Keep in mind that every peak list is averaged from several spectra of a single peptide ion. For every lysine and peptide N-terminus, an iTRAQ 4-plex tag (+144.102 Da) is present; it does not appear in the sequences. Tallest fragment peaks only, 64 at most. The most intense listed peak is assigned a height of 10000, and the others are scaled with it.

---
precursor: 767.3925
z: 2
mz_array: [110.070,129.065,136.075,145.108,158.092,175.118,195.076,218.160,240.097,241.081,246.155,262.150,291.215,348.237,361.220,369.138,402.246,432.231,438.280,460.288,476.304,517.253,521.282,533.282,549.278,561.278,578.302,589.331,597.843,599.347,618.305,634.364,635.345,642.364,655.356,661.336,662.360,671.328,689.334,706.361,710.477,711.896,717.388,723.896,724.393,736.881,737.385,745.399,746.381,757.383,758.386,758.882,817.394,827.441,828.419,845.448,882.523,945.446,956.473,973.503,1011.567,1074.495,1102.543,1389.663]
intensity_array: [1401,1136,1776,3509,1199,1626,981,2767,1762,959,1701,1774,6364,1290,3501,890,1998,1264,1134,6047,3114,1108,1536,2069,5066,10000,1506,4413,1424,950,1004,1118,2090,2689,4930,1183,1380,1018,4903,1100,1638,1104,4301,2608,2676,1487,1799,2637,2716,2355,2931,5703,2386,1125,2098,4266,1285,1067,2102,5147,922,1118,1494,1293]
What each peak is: y1 = 175.12 | y2 = 262.15 | y3 = 361.22 | y4 = 460.29 | y5 = 589.33 | y6 = 717.39 | y7 = 845.45 | y8 = 973.50 | y9 = 1102.54 | b1 = 246.16 | b2 = 432.23 | b3 = 561.28 | b4 = 689.33 | b5 = 817.39 | b6 = 945.45 | b7 = 1074.50 | y1-NH3 = 158.09 | y7-H2O = 827.44 | y7-NH3 = 828.42 | y8-NH3 = 956.47 | b4-H2O = 671.33 | a1 = 218.16 | a3 = 533.28 | a4 = 661.34 | prec-H2O++ = 758.39 | prec-NH3++ = 758.88 | whole tag = 145.11
Peptide: TWEQQQEVVSR
Confidence: 99%
Chemical formula: C63[13C]3H104N19[15N]O22; Calculated mass: 1532.7705 Da; Share of listed intensity explained: 53%; Residues whose order the peaks leave open: none

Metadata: organism=Plasmodium falciparum. Fragmentation mode: HCD.